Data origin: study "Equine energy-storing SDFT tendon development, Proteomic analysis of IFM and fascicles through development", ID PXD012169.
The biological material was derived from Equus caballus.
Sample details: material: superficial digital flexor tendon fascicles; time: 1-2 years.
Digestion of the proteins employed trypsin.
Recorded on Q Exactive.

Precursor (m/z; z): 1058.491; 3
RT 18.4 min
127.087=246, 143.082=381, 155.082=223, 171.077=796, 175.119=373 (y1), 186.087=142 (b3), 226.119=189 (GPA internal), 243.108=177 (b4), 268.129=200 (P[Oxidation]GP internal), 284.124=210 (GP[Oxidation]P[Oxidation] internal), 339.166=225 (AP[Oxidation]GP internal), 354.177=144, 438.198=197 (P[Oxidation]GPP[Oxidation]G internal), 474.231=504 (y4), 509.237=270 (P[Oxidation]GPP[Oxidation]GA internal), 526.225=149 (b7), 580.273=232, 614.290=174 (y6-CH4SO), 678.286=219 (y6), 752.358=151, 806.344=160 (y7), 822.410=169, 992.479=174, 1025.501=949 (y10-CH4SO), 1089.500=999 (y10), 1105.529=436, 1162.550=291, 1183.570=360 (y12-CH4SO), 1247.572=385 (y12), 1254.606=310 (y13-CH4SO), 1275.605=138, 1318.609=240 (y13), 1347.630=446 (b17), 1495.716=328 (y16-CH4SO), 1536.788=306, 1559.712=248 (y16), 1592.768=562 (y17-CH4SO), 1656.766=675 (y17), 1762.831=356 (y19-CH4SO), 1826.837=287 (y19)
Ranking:
  GGAGP[Oxidation]P[Oxidation]GPEGGKGPAGAP[Oxidation]GPP[Oxidation]GAAGTP[Oxidation]GLQGM[Oxidation]P[Oxidation]GER - 25%
  GGAGPP[Oxidation]GPEGGKGP[Oxidation]AGAP[Oxidation]GPP[Oxidation]GAAGTP[Oxidation]GLQGM[Oxidation]P[Oxidation]GER - 10%